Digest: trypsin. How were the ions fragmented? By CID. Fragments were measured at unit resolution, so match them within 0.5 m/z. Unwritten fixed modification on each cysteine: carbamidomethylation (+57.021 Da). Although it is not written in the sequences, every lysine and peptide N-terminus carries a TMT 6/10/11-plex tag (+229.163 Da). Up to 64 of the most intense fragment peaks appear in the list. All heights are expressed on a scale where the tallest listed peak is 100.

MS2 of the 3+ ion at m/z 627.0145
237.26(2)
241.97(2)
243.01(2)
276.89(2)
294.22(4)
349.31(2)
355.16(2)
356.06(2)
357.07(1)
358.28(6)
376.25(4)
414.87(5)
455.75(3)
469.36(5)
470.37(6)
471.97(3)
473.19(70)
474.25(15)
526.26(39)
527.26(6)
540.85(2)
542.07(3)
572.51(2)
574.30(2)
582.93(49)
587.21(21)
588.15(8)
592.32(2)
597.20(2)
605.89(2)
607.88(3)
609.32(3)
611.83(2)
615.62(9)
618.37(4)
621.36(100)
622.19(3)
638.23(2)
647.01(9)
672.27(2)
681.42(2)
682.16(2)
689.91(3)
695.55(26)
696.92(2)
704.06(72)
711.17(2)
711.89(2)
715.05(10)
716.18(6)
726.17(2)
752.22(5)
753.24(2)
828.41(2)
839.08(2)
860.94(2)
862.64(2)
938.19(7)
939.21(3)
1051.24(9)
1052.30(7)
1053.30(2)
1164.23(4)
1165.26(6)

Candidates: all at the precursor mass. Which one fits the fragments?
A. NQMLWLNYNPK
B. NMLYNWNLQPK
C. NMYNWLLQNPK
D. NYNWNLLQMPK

Option: C; peptide: NMYNWLLQNPK. b and y ion matches: 8 for A, 8 for B, 15 for C and 4 for D.

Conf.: 99%
Ion assignments: 376.25 is y1; 414.87 is y5(2+); 473.19 is y2; 474.25 is y2 13C; 526.26 is b6(2+); 582.93 is b7(2+); 587.21 is y3; 588.15 is y3 13C; 621.36 is y8(2+); 638.23 is b3; 647.01 is b8(2+); 704.06 is b9(2+); 715.05 is y4; 716.18 is y4 13C; 828.41 is y5; 938.19 is b5; 939.21 is b5 13C; 1051.24 is b6; 1052.30 is b6 13C